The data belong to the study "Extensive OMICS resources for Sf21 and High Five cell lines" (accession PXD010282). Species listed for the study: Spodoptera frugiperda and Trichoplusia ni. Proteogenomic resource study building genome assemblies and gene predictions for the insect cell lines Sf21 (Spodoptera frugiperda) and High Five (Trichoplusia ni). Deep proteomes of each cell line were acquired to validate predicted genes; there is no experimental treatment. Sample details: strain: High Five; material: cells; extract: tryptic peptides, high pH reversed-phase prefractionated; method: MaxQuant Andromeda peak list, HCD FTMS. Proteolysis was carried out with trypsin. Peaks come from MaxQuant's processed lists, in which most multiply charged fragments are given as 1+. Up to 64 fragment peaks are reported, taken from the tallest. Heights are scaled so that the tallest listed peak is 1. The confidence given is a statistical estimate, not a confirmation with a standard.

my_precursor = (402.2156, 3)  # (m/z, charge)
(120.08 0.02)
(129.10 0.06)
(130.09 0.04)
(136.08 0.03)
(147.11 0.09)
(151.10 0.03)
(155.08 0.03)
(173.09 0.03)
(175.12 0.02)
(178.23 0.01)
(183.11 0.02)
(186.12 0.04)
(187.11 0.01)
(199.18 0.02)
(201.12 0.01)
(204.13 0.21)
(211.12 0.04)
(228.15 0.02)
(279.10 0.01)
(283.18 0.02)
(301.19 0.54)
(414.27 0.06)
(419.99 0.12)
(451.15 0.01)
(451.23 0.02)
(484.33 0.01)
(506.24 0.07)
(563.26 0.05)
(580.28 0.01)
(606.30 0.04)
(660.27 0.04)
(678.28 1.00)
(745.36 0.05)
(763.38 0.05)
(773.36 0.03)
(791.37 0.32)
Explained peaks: [(129.10, "y1-H2O"), (130.09, "y1-NH3"), (136.08, "imm. Y"), (147.11, "y1"), (151.10, "y3(2+)"), (155.08, "PG internal"), (186.12, "y2-H2O"), (187.11, "y2-NH3"), (204.13, "y2"), (211.12, "b2-NH3"), (228.15, "b2"), (279.10, "YD internal"), (283.18, "y3-H2O"), (301.19, "y3"), (414.27, "y4"), (451.15, "YDGD internal"), (506.24, "b4"), (563.26, "b5"), (660.27, "b6-H2O"), (678.28, "b6"), (763.38, "a7"), (773.36, "b7-H2O"), (791.37, "b7")]
Plausible peptides: {"ARYDGDLIPGK": "99%"}
Modifications: none
Calculated monoisotopic mass: 1203.6248 Da
Matched intensity: 88%
Backbone bonds with an ion: 8 of 10
Observed mass: 1203.625 Da
Residues whose order the peaks leave open: A1-R2, Y3-D4